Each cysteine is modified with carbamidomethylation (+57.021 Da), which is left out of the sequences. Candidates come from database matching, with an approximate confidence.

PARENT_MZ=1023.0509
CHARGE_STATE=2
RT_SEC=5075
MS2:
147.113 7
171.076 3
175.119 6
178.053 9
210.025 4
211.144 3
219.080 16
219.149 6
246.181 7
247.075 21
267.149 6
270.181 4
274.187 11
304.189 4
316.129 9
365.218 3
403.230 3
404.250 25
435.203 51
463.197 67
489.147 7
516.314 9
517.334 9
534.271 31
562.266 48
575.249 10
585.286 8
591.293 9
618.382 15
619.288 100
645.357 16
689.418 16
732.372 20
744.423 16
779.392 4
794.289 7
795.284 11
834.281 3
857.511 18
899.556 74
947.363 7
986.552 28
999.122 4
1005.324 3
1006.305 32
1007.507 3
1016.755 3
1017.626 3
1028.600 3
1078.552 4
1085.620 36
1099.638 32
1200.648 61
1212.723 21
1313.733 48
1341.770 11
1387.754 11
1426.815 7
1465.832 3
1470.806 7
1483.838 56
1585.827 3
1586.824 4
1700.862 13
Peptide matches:
- [Gln->pyro-Glu]-QGFFVGLLDGEPIATISAVK - near certain, 99%
Elemental formula: C96H149N21O28
Precursor mass error: -0.4 ppm
Share of listed intensity explained: 64%
Bond coverage: 15 of 19
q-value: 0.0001
Protein match: Sll1469 protein (sll1469, P73419)
Position in protein: 45-64
Taxon: Synechocystis sp.
Order not shown by the fragments: Q1-F3, P12-I13, S17-A18
Identified fragments: y1 (147.113); y2 (246.181); y4 (404.250); y5 (517.334); y6 (618.382); y7 (689.418); y9 (899.556); y10 (1028.600); y11 (1085.620); y12 (1200.648); y13 (1313.733); y14 (1426.815); y15 (1483.838); b3 (316.129); b4 (463.197); b5 (562.266); b6 (619.288); b7 (732.372); y15-H2O (1465.832); a4 (435.203); a5 (534.271); a6 (591.293); int PI (211.144); int VGL (270.181)
Likely interfering peptide: DMVDDEELLELVELEVR [z=2] - y1 (175.119); b2 (247.075); y2 (274.187); y3 (403.230); y4 (516.314); y5 (645.357); y6 (744.423); b7 (834.281); y7 (857.511); b8 (947.363); y8 (986.552); y9 (1099.638); y10 (1212.723); y11 (1341.770); y12 (1470.806); y13 (1585.827); y14 (1700.862)

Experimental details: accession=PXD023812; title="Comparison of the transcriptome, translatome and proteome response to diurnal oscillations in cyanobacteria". Origin (species): Synechocystis sp. PCC 6803 substr. GT-I. Conditions of this sample: strain: PCC 6803 substrain GT-I; material: cells; medium: BG-11; setting: turbidostat photobioreactor, artificial day-night light regime, 7% CO2. Protease used: trypsin. Tandem mass spectra were obtained on Q Exactive HF by means of HCD fragmentation.